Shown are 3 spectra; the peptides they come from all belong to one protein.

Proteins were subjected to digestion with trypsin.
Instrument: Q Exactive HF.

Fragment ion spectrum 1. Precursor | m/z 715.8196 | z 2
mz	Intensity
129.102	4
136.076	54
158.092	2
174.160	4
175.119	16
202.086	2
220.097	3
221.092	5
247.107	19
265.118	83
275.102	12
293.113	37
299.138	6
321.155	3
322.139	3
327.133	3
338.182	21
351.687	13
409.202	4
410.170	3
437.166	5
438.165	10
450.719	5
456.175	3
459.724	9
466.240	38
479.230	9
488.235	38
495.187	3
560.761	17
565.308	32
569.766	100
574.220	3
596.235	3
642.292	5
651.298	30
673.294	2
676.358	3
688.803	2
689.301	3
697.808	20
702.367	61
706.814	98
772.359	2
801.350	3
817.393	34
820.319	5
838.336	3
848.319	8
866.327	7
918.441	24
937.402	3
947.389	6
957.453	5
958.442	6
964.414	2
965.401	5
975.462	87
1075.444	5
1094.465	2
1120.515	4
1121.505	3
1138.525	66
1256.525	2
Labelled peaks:
136.076,Imm-Y
158.092,y1-17
175.119,y1
221.092,internal-YG
265.118,a2
275.102,b2-18
293.113,b2
299.138,internal-YY-28
321.155,y2-17
322.139,internal-YGT
327.133,internal-YY
338.182,y2
351.687,y5^2
409.202,y6^2
437.166,internal-YGTD
438.165,b3-18
450.719,y7-18^2
456.175,b3
459.724,y7^2
466.240,y3
479.230,y8-18^2
488.235,y8^2
495.187,b4-18
560.761,y9-18^2
565.308,y4
569.766,y9^2
596.235,b5-18
642.292,y10-18^2
651.298,y10^2
702.367,y5
706.814,precursor-18^2
817.393,y6
838.336,a7
848.319,b7-18
866.327,b7
918.441,y7
937.402,a8
947.389,b8-18
957.453,y8-18
958.442,y8-17
965.401,b8
975.462,y8
1075.444,b9-18
1120.515,y9-18
1121.505,y9-17
1138.525,y9
1256.525,b10
What it could be:
#1 EYYGTDHVQYR (99%)

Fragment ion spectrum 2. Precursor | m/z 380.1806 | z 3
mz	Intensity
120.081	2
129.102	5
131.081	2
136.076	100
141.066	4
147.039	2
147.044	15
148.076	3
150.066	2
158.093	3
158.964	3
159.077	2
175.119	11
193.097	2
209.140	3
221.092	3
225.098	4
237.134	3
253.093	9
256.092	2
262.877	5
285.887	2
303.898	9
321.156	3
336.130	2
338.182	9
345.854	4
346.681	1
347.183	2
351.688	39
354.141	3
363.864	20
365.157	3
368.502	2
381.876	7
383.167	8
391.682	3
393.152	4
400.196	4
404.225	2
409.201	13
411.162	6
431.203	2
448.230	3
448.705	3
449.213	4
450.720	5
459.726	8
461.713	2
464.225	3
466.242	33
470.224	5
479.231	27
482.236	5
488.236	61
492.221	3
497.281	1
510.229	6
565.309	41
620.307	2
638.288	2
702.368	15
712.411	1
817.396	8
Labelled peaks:
131.081,internal-GT-28
136.076,Imm-Y
141.066,internal-GT-18
158.093,y1-17
159.077,internal-GT
175.119,y1
193.097,a2
209.140,internal-HV-28
221.092,b2
225.098,internal-DH-28
237.134,internal-HV
253.093,internal-DH
321.156,y2-17
336.130,internal-TDH-18
338.182,y2
351.688,y5^2
354.141,internal-TDH
400.196,y6-18^2
409.201,y6^2
411.162,internal-GTDH
448.230,y3-18
449.213,y3-17
450.720,y7-18^2
459.726,y7^2
466.242,y3
479.231,y8-18^2
488.236,y8^2
565.309,y4
702.368,y5
817.396,y6
What it could be:
#1 YGTDHVQYR (99%)

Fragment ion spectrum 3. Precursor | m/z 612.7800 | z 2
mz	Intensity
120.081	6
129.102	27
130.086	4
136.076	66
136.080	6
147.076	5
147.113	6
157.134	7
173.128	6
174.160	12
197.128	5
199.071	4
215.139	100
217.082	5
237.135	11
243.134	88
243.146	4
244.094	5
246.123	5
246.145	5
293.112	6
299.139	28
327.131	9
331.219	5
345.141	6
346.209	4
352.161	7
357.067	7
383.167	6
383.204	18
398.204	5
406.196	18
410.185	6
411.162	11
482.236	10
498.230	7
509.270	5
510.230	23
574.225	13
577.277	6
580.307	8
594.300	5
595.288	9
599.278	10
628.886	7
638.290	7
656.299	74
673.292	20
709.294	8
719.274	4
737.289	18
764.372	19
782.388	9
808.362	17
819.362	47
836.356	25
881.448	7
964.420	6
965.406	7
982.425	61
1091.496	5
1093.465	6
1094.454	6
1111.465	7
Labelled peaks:
136.076,Imm-Y
147.076,y1
199.071,internal-TD-18
215.139,a2
217.082,internal-TD
237.135,internal-HV
243.134,b2
246.145,y2
293.112,internal-EY
299.139,internal-YY-28
327.131,internal-YY
352.161,internal-DHV
383.204,y3
406.196,b3
410.185,y7^2
411.162,internal-GTDH
498.230,y4
599.278,y5
638.290,y6-18
656.299,y6
819.362,y7
964.420,y8-18
965.406,y8-17
982.425,y8
1093.465,y9-18
1111.465,y9
What it could be:
#1 LEYYGTDHVQ (99%)

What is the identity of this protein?
Lysozyme (Lp19_1202, A0A165RVQ5, Lactiplantibacillus plantarum).

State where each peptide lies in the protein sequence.
LEYYGTDHVQ (472-481), EYYGTDHVQYR (473-483), YGTDHVQYR (475-483).

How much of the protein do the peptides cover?
12 of its 757 residues (2%).